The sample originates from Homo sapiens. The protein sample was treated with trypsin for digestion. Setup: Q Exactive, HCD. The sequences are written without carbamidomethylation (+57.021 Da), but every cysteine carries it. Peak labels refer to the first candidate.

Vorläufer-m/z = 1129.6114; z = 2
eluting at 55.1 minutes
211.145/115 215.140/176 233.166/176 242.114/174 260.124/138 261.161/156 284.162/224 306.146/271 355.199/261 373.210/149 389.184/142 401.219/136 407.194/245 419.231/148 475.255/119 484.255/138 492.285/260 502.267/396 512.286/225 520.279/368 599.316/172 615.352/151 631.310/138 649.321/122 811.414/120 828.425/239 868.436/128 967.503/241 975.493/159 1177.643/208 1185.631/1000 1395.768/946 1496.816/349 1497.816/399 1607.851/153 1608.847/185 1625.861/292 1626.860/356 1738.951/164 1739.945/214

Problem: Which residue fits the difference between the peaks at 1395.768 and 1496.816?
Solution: The separation is 101.048, consistent with threonine (T) at residue mass 101.048.

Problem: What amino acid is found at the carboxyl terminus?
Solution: Residue: leucine or isoleucine (L/I).

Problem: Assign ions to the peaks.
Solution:
- 512.286: y5
- 599.316: y6 +S
- 828.425: y8 +TQ
- 975.493: y9 +F
- 1185.631: y11 +PL
- 1395.768: y13 +PI
- 1496.816: y14 +T
- 1625.861: y15 +E
- 1738.951: y16 +I
- 215.140: b2 +LT
- 373.210: b4 +SA
- 520.279: b5 +F
- 1607.851: y15-18
- 1608.847: y15-17
- 284.162: b3-18
- 355.199: b4-18
- 502.267: b5-18
- 615.352: b6-18
- 492.285: a5
- 211.145: internal PI
- 233.166: internal FI-28
- 242.114: internal TSA-18
- 260.124: internal TSA
- 261.161: internal FI
- 306.146: internal SAF
- 407.194: internal TSAF
- 419.231: internal SAFI
- 1497.816: y14+i
- 1626.860: y15+i
- 1739.945: y16+i

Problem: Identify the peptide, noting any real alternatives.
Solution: LTSAFIETPIPLFTQSHGVSL (confidence 0.99)

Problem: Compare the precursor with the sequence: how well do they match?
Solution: The calculated m/z comes out at 1129.6070, for an error of +3.9 ppm.

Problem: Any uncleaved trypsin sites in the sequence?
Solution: None present.